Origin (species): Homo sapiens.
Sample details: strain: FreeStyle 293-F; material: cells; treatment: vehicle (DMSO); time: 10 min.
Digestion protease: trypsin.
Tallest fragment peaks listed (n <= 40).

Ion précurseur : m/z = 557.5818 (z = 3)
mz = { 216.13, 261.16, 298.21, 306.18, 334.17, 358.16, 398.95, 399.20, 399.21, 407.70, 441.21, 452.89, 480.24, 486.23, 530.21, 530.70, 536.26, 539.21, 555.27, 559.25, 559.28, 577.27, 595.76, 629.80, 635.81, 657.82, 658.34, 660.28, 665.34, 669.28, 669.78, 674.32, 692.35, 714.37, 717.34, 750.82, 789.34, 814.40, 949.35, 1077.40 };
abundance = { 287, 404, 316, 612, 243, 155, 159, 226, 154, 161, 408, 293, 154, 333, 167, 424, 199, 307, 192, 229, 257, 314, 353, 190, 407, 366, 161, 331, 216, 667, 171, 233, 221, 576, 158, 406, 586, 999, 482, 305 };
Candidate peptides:
  [Carbamidomethyl]-LYFLQC[Carbamidomethyl]ETC[Carbamidomethyl]HSR	80%
  anything else	20%
Measured neutral mass: 1669.724 Da
Fragment matches:
  399.21 y3
  559.25 y4
  660.28 y5
  789.34 y6
  949.35 y7
  1077.40 y8
  539.21 y8^2
  595.76 y9^2
  669.28 y10^2
  750.82 y11^2
  334.17 b2
  530.21 y8-18^2
  530.70 y8-17^2
  306.18 a2
  261.16 internal-FL